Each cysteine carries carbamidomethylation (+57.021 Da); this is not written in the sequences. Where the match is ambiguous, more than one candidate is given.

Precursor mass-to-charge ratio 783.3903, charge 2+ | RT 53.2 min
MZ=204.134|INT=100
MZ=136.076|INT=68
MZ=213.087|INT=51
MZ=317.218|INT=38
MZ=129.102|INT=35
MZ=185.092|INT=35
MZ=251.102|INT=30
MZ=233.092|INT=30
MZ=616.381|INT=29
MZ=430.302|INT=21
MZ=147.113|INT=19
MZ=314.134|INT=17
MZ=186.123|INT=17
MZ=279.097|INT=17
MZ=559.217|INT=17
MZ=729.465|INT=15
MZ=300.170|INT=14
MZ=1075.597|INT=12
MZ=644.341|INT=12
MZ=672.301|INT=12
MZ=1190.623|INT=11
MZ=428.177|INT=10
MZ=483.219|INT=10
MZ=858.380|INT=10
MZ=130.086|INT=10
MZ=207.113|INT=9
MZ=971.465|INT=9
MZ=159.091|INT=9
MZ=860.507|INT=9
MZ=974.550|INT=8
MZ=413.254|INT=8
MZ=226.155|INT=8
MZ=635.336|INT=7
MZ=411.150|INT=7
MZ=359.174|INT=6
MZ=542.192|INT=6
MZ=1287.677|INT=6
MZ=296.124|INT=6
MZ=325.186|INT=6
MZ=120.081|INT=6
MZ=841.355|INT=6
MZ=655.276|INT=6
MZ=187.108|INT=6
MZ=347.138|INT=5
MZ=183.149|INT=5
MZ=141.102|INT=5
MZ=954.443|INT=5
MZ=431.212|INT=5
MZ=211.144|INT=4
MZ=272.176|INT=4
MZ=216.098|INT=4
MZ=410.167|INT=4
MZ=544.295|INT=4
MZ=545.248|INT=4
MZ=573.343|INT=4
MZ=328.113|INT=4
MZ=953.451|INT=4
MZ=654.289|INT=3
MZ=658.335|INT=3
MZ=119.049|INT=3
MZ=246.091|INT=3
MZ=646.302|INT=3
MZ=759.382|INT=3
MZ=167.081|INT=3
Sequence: YDPDTNMIWLIGK (secure)
Chemical formula: C72H108N16O21S
Intensity explained: 81%
Backbone bonds with an ion: 11 of 12
Residues whose order the peaks leave open: Y1-D2
Explained peaks: 147.113 = y1, 204.134 = y2, 317.218 = y3, 430.302 = y4, 616.381 = y5, 729.465 = y6, 860.507 = y7, 974.550 = y8, 1075.597 = y9, 1190.623 = y10, 1287.677 = y11, 644.341 = y11(2+), 279.097 = b2, 129.102 = y1-H2O, 130.086 = y1-NH3, 186.123 = y2-H2O, 187.108 = y2-NH3, 635.336 = y11-H2O(2+), 251.102 = a2, 185.092 = int(DP-CO), 213.087 = int(DP), 216.098 = int(TN), 246.091 = int(NM), 272.176 = int(IW-CO), 296.124 = int(PDT-H2O), 300.170 = int(IW), 314.134 = int(PDT), 328.113 = int(DPD), 347.138 = int(TNM), 359.174 = int(NMI), 413.254 = int(IWL), 428.177 = int(PDTN), 431.212 = int(MIW), 544.295 = int(MIWL), 559.217 = int(PDTNM), 672.301 = int(PDTNMI), 136.076 = immonium Y, 159.091 = immonium W

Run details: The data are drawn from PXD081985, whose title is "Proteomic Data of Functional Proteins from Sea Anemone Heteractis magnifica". Experimental condition: organism: Heteractis magnifica; material: tentacle tissue. Protease used: trypsin. The mass spectrometer used was Q Exactive, with HCD as the fragmentation method.